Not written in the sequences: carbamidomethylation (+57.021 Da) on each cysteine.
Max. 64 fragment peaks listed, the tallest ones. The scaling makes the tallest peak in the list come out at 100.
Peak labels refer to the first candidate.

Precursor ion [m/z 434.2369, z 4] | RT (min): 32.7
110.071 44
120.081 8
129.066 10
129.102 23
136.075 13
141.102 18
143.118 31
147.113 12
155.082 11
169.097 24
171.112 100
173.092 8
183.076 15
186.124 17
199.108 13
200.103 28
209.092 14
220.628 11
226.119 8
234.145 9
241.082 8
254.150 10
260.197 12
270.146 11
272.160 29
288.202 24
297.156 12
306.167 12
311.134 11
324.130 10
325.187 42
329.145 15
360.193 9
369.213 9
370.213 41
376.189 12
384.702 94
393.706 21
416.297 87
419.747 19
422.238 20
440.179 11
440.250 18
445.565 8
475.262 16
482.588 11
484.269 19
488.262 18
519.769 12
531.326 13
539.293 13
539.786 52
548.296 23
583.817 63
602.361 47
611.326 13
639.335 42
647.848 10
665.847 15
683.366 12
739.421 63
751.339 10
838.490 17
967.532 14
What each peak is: 110.071 (immonium H), 129.102 (y1-H2O), 141.102 (internal-PA-CO), 143.118 (a2), 147.113 (y1), 155.082 (internal-AT-H2O), 169.097 (internal-PA), 171.112 (b2), 173.092 (internal-AT), 199.108 (internal-TP), 200.103 (internal-AQ), 254.150 (b3-H2O), 270.146 (internal-ATP), 272.160 (b3), 297.156 (internal-PAQ), 311.134 (internal-AQE-H2O), 324.130 (internal-HAD), 329.145 (internal-AQE), 369.213 (b4), 370.213 (y6 2+), 416.297 (y3), 419.747 (y7 2+), 422.238 (b5-H2O), 440.250 (b5), 475.262 (y8-H2O 2+), 484.269 (y8 2+), 488.262 (y13 3+), 531.326 (y4), 539.293 (y9-H2O 2+), 539.786 (y9-NH3 2+), 548.296 (y9 2+), 583.817 (y10 2+), 602.361 (y5), 647.848 (y11 2+), 683.366 (y12 2+), 739.421 (y6), 838.490 (y7), 967.532 (y8)
Peptide: VATPAQAQEVHADLRK, probability 99%
Formula: C74H124N24O24
Theoretical neutral mass: 1732.9220 Da
Precursor mass error: -2.0 ppm
Matched intensity: 68%
Bond coverage: 13 of 15
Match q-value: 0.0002
Precursor neutral mass: 1732.918 Da
Order taken from the database: V1-A2, L14-R15

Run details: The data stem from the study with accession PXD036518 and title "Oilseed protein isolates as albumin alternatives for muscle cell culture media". Conditions of this sample: organism: Glycine max; material: soybean protein isolate; extract: alkaline extraction, acid precipitation, soluble at pH 7.2, ultrafiltration 3 kDa. Protease for the digest: trypsin. Measured on Orbitrap Exploris 480 (HCD).